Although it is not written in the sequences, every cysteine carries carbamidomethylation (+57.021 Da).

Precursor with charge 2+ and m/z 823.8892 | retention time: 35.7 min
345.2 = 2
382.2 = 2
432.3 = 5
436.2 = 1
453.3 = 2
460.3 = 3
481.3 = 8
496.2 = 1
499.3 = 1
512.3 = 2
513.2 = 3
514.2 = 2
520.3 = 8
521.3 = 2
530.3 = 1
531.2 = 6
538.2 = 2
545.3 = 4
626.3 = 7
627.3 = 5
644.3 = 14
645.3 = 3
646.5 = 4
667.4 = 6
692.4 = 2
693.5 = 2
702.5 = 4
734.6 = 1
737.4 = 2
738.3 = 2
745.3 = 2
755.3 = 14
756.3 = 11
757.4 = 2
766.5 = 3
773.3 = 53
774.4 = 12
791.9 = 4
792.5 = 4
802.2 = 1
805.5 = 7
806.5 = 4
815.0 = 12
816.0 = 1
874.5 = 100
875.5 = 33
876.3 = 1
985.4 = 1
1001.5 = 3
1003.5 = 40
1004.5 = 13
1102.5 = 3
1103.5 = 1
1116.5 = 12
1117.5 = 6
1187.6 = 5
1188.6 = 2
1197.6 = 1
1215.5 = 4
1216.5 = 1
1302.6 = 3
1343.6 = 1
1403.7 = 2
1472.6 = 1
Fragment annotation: y7 874.5; b7 773.3; y8 1003.5; y7 isotope 875.5; b7-H2O 755.3; b6 644.3; y8 isotope 1004.5; y9 1116.5; p-H2O^2+ 815.0; b7 isotope 774.4; b6-H2O 626.3; y9 isotope 1117.5; b5 531.2; y3 432.3; y5 646.5; y4 545.3; y12^2+ 702.5; b11 1215.5; b10 1102.5; y13^2+ 766.5; b5-H2O 513.2; b9 1001.5; b6 isotope 645.3; y11 1302.6; b4 460.3; y12 1403.7; b3 345.2; b12 1343.6; b11-H2O 1197.6; b11 isotope 1216.5; b10 isotope 1103.5
Peptide call: DQTDALEPMTLQER
P(correct): 0.99
Elemental formula: C67H111N19O27S; Precursor error: +1.3 ppm; Intensity explained: 79%; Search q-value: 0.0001; Measured neutral mass: 1645.764 Da; Order not shown by the fragments: P8-M9, E13-R14

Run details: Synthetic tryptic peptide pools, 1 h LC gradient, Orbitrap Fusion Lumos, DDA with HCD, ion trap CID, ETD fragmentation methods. Conditions of this sample: run type: standard; material: synthetic tryptic peptide pool. Spectra were acquired by CID fragmentation. Fragment m/z values are accurate only to about 0.5. The sample consists of synthetic peptides.